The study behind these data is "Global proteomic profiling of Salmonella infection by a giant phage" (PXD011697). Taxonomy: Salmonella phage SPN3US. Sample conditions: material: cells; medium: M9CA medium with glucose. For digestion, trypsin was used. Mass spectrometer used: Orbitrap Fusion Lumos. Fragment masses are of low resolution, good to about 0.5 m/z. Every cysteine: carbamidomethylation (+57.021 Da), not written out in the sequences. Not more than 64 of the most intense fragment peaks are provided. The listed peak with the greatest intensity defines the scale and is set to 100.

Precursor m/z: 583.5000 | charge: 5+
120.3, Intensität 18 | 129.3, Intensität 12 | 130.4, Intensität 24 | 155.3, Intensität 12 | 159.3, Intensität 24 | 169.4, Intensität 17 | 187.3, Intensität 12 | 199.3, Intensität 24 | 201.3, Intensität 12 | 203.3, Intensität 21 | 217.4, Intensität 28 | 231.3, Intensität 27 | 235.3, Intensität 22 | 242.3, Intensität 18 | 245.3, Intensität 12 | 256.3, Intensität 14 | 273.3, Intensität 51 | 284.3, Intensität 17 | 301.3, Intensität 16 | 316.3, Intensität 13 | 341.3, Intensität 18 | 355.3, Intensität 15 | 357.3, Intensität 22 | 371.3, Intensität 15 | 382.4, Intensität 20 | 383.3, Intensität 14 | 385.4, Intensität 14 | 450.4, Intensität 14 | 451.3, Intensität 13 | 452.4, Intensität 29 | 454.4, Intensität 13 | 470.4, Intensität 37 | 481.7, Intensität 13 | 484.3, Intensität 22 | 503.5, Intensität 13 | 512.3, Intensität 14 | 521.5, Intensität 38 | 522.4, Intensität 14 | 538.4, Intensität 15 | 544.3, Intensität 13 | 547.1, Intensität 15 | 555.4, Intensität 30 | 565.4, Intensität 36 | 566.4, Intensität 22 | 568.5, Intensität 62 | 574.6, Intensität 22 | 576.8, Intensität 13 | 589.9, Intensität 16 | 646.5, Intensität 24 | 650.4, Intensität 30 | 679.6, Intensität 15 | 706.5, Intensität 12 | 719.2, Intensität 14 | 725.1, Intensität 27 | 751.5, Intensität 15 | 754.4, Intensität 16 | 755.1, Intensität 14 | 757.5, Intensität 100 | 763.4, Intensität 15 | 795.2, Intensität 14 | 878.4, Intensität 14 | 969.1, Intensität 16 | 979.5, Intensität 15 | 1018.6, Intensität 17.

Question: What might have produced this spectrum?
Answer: NWVMIPHVTHFDKTDITDLEAFRK 99%

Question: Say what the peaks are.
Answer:
120.3 Imm-F
159.3 Imm-W
273.3 a2
301.3 b2
450.4 y3
521.5 y4
522.4 y4 13C
650.4 y5
679.6 y17^3 or b17^3
719.2 y12^2 or y18-H2O^3
757.5 y19^3
763.4 y6
878.4 y7 or b7
969.1 y16^2
979.5 y8
1018.6 y17^2 or b17^2

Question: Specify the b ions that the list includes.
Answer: b2.

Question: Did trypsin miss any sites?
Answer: n = 2; after K13 and R23.

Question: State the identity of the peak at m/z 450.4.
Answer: m/z 450.4 corresponds to y3, i.e. the last 3 residues (FRK), charge 1+.